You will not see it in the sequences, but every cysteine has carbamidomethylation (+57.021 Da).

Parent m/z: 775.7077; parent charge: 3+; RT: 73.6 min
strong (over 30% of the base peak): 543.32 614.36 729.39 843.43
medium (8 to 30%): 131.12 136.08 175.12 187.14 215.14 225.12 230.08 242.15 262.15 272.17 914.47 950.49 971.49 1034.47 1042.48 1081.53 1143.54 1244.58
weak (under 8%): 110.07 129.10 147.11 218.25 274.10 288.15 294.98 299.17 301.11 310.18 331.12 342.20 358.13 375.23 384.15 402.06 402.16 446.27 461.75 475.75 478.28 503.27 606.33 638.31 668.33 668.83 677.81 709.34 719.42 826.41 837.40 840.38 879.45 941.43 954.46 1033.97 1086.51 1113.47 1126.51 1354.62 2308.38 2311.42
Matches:
- IQGLGHLCAMTGDGANDAPALSR (high, 99%)
Modifications: only the fixed ones; Elemental formula: C95H157N31O33S2; Theoretical neutral mass: 2324.1001 Da; Precursor mass error: +0.5 ppm; Matched intensity: 77%; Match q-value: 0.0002
Fragment matches:
175.12 → y1
262.15 → y2
375.23 → y3
446.27 → y4
543.32 → y5
272.17 → y5(2+)
614.36 → y6
729.39 → y7
843.43 → y8
914.47 → y9
971.49 → y10
1086.51 → y11
1143.54 → y12
1244.58 → y13
1042.48 → y21(2+)
242.15 → b2
299.17 → b3
606.33 → b6
719.42 → b7
879.45 → b8
950.49 → b9
475.75 → b9(2+)
1081.53 → b10
1354.62 → b13
677.81 → b13(2+)
826.41 → y8-NH3
954.46 → y10-NH3
1126.51 → y12-NH3
1033.97 → y21-NH3(2+)
225.12 → b2-NH3
230.08 → internal ND
274.10 → internal TGD
301.11 → internal AND
331.12 → internal TGDG
358.13 → internal DGAN
110.07 → Imm-H
1034.47 → y21-NH3(2+)+i

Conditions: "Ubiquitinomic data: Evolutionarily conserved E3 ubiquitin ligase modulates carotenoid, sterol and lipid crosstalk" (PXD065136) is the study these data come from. The sample analysed here came from Phaffia rhodozyma. Conditions of this sample: strain: CBS 6938; material: cells; time: 12 h culture; extract: K-ε-GG ubiquitin remnant peptide enrichment. Digestion of the proteins employed trypsin. Which instrument and fragmentation? Q Exactive HF-X and HCD.